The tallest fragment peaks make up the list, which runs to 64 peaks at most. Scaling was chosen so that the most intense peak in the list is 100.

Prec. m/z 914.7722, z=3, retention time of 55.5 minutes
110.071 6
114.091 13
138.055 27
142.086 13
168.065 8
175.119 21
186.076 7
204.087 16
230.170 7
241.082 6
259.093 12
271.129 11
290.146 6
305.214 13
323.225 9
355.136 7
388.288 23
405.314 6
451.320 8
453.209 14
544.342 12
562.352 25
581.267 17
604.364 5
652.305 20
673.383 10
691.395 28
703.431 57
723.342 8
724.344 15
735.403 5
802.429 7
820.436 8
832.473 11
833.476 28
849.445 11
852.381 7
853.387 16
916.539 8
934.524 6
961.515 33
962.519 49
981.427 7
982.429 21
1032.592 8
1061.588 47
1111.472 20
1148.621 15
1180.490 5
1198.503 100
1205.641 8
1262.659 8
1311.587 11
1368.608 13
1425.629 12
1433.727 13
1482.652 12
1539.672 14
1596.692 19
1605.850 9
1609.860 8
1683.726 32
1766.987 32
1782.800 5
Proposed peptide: [+42.0106]-VEK[+304.2071]EEVSGGGGGISEEEAAQYDR, confident
Mods: acetylation on the N-terminus and a TMTpro tag on K3; Molecular formula: C108[13C]7H181N29[15N]2O46; Precursor error: -0.2 ppm; Explained intensity: 29%; Residues the ladder does not order: V6-E15
Peak identities: [(175.12, "y1"), (290.15, "y2"), (453.21, "y3"), (581.27, "y4"), (652.31, "y5"), (723.34, "y6"), (852.38, "y7"), (981.43, "y8"), (142.09, "b1"), (271.13, "b2"), (703.43, "b3"), (832.47, "b4"), (961.52, "b5"), (114.09, "a1"), (673.38, "int(EK[+304.2071]E-H2O)"), (691.40, "int(EK[+304.2071]E)"), (820.44, "int(EK[+304.2071]EE)"), (305.21, "intact tag")]

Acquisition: Sample from Rattus norvegicus. Peptides were produced with trypsin as the protease. Spectra were acquired on Q Exactive HF.